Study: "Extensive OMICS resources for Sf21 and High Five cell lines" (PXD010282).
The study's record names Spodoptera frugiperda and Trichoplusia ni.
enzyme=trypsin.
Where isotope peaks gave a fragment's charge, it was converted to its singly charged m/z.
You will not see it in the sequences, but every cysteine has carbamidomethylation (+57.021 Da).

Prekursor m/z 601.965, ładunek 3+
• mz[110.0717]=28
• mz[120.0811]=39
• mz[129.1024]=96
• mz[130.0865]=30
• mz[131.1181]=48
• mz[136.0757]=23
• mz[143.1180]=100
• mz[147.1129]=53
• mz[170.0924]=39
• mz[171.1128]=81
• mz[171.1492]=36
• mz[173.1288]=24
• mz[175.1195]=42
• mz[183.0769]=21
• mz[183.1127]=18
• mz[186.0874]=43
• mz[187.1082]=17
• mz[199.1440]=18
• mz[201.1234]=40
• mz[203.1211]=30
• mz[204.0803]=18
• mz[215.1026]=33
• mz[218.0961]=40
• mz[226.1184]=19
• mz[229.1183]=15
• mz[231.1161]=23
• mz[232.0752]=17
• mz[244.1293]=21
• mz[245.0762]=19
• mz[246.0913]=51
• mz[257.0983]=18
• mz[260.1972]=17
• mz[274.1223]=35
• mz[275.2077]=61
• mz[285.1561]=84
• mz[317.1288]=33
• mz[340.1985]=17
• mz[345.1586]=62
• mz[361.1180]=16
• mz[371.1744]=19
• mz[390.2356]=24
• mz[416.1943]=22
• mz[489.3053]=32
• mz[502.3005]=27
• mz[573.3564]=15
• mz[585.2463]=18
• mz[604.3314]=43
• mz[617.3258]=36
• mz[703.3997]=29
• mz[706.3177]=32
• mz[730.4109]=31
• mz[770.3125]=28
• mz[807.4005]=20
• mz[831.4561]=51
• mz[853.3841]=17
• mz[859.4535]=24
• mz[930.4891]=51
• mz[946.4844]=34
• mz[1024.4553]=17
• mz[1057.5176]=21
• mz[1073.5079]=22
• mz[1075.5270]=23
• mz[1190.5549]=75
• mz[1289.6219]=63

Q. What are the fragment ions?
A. 147.11 (y1 +K); 275.21 (y2 +K); 390.24 (y3 +D); 489.31 (y4 +V); 604.33 (y5 +D); 703.40 (y6 +V); 831.46 (y8 +GA); 946.48 (y9 +D); 1075.53 (y10 +E); 1190.55 (y11 +D); 1289.62 (y12 +V); 171.11 (b2 +VA); 285.16 (b3 +N); 416.19 (b4 +M); 129.10 (y1-H2O); 130.09 (y1-NH3); 187.11 (y3-NH3++); 1057.52 (y10-H2O); 143.12 (a2); 317.13 (int(ANM)); 345.16 (int(NMV))

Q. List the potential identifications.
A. VANMVVDEDGAVDVDKK [0.99]

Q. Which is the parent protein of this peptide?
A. SFRICE_004902 (SFRICE_004902, A0A2H1V518, Spodoptera frugiperda), residues 511 to 527; it is shared, with other genes numbering 1.